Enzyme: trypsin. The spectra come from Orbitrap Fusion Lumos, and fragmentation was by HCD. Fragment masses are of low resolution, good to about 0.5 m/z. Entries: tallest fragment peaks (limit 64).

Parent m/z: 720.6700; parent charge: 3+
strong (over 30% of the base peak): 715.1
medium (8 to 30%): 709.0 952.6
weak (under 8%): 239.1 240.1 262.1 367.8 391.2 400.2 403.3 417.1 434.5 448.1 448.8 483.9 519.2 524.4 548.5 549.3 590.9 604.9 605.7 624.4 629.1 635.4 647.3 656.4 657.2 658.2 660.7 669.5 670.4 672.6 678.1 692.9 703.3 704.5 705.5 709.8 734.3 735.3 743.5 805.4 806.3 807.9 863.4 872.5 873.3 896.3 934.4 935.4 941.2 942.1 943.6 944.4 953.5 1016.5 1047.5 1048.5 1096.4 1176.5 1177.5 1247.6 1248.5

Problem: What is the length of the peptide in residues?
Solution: Its length is 18 residues.

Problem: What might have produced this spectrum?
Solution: QKC[Carbamidomethyl]EETHAELEASQKESR, high, 99%

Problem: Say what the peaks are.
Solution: 239.1 is b2-H2O+; 262.1 is y2+; 391.2 is y3+; 403.3 is y7++; 519.2 is y4+; 624.4 is y11++; 647.3 is y5+; 692.9 is y12++; 734.3 is y6+; 735.3 is y6+ isotope; 743.5 is y13++; 805.4 is y7+; 806.3 is y7+ isotope; 807.9 is y14++; 872.5 is y15++; 934.4 is y8+; 935.4 is y8+ isotope; 952.6 is y16++; 1047.5 is y9+; 1048.5 is y9+ isotope; 1176.5 is y10+; 1177.5 is y10+ isotope; 1247.6 is y11+; 1248.5 is y11+ isotope